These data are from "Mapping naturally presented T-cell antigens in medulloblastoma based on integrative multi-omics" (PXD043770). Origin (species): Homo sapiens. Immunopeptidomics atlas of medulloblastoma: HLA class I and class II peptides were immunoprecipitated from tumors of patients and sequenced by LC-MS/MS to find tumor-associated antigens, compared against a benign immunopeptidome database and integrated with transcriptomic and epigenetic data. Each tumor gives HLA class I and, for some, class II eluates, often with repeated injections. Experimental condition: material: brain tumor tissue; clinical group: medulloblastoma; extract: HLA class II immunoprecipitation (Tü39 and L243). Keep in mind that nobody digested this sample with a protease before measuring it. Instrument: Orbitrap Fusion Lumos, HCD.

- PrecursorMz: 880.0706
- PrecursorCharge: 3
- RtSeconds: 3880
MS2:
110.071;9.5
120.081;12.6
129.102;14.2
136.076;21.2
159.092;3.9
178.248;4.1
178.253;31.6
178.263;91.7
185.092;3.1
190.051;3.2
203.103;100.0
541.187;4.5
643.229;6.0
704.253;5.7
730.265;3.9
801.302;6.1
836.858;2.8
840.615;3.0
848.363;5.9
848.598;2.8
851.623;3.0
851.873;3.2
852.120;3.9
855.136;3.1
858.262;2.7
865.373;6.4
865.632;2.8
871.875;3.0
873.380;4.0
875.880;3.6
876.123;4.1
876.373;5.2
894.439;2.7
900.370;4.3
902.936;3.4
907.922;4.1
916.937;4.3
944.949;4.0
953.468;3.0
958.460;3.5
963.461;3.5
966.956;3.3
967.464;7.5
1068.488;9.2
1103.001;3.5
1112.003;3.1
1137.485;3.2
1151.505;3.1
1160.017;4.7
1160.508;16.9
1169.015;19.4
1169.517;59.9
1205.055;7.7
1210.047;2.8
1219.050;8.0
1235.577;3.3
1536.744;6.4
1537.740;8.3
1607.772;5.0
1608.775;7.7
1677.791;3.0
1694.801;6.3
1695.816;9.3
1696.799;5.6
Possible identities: {"[Gln->pyro-Glu]-QGEDQYYLRVTTVASHTSDSDVPS": "90%"}
Chemical formula: C112H168N30O44; Share of listed intensity explained: 41%; Cleavages seen: 9 of 23; Protein match: Clusterin (CLU, P10909); Residues: 377-400; Species: Homo sapiens; Observed mass: 2637.190 Da; Order not fixed by the main ion series: Q1-Q5, Y7-V10, T11-V13, H16-T17, S18-D21, P23-S24
Fragment assignments:
| m/z | ion |
|---|---|
| 110.071 | imm H |
| 136.076 | imm Y |
| 185.092 | y2-H2O |
| 203.103 | y2 |
| 541.187 | b5 |
| 704.253 | b6 |
| 907.922 | b16-NH3++ |
| 966.956 | b17++ |
| 967.464 | b17++ 13C |
| 1103.001 | b20-NH3++ |
| 1160.017 | b21-H2O++ |
| 1160.508 | b21-NH3++ |
| 1169.015 | b21++ |
| 1210.047 | b22-NH3++ |
| 1235.577 | b10 |
| 1536.744 | b13 |
| 1537.740 | b13 13C |
| 1607.772 | b14 |
| 1608.775 | b14 13C |
| 1677.791 | b15-NH3 |
| 1694.801 | b15 |
| 1695.816 | b15 13C |